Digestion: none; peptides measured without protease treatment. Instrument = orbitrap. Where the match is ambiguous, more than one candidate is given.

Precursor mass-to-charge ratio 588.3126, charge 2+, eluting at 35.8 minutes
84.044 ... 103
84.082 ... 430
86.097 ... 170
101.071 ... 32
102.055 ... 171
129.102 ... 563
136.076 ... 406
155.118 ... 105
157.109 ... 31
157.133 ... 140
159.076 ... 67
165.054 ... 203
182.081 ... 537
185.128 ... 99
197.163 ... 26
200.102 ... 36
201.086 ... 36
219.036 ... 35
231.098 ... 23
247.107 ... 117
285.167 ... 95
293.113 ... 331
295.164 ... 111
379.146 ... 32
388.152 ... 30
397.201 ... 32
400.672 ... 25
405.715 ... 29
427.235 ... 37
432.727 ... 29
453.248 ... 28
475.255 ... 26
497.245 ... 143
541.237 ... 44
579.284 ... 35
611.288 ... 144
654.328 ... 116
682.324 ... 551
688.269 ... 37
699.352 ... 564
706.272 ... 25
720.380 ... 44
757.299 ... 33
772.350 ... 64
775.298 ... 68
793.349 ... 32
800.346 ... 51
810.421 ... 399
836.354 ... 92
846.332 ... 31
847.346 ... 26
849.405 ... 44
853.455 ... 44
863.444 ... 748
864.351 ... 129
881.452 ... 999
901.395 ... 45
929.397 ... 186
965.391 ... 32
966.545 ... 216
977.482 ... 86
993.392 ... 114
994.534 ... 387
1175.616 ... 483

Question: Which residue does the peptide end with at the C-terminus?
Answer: Tyrosine, written Y.

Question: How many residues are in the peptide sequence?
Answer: The peptide is 10 residues long.

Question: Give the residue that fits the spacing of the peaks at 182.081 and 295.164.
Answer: It works out to 113.083, which fits leucine or isoleucine (L/I) (residue mass 113.084).

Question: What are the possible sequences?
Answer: RQPDNAKALY, 0.99

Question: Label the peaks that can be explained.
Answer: 84.044 is imm Q-NH3, 84.082 is imm K-NH3, 86.097 is imm L/I, 101.071 is imm Q, 136.076 is imm Y, 157.133 is internal-AL-CO, 182.081 is y1, 185.128 is internal-AL, 285.167 is b2, 295.164 is y2, 397.201 is b7-NH3 2+, 405.715 is b7 2+, 497.245 is b4, 611.288 is b5, 654.328 is a6, 682.324 is b6, 810.421 is b7, 863.444 is b8-H2O, 881.452 is b8, 966.545 is a9, 994.534 is b9, 1175.616 is prec

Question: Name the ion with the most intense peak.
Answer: m/z 881.452 represents b8, namely the first 8 residues (RQPDNAKA), charge 1+.

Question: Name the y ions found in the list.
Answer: y1 and y2.